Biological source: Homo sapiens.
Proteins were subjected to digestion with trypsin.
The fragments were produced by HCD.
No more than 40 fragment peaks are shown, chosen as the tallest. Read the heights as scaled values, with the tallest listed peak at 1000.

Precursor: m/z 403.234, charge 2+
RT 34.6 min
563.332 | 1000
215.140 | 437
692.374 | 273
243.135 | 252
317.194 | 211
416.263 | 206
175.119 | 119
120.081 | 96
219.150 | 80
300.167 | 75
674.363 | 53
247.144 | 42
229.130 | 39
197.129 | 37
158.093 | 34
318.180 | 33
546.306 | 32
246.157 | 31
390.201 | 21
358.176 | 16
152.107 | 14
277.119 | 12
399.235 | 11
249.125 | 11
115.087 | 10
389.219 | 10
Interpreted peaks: y1 at 175.119 | y2 at 246.157 | y3 at 317.194 | y4 at 416.263 | y5 at 563.332 | y6 at 692.374 | b2 at 243.135 | b3 at 390.201 | y1-NH3 at 158.093 | y2-NH3 at 229.130 | y3-NH3 at 300.167 | y4-NH3 at 399.235 | y5-NH3 at 546.306 | y6-H2O at 674.363 | a2 at 215.140 | int(FV-CO) at 219.150 | int(FV) at 247.144 | int(EF-CO) at 249.125 | int(EF) at 277.119 | int(FVA) at 318.180 | int(FVAA) at 389.219 | Imm-F at 120.081
ID: LEFVAAR
Match confidence: 0.99
Lower-ranked matches: none
Modifications: none; Source protein: Poliovirus receptor (PVR, P15151); Taxon: Homo sapiens; Residues whose order the peaks leave open: none